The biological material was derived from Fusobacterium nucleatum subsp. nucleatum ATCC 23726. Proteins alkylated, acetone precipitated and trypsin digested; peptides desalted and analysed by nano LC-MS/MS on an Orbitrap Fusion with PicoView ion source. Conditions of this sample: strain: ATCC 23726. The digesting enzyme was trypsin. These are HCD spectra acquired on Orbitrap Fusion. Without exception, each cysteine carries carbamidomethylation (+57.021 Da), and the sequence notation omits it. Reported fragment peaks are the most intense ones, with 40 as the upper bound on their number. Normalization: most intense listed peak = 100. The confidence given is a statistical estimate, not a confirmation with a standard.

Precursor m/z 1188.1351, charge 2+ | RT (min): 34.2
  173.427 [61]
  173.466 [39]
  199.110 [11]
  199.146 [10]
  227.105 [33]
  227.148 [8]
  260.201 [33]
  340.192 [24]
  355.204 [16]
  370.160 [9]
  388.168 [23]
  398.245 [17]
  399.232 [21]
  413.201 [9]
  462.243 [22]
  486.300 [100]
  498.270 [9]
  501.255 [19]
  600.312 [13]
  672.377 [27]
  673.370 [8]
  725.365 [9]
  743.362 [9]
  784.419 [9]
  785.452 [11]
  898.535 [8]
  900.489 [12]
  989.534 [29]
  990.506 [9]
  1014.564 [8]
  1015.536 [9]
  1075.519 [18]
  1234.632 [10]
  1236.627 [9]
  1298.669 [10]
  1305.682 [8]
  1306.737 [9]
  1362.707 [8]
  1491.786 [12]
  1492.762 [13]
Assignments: 260.201 is y2 +LK | 486.300 is y4 +PE | 672.377 is y5 +W | 785.452 is y6 +L | 898.535 is y7 +L | 399.232 is b4 | 900.489 is b8 | 1234.632 is b11 +NGY | 1362.707 is b12 +K | 340.192 is internal-PEL
Match: LGLDPEKFNGYKDLLWPELK - good, 90%
Chemical formula: C113H171N25O31; Cleavages seen: 9 of 19; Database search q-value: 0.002; Source protein: ABC transporter, solute-binding protein (HMPREF0397_0709, D5RBX4); Location: 151-170; Organism: Fusobacterium nucleatum; Observed mass: 2374.256 Da; Residues whose order the peaks leave open: L1-D4, P5-F8, N9-Y11, P17-E18, L19-K20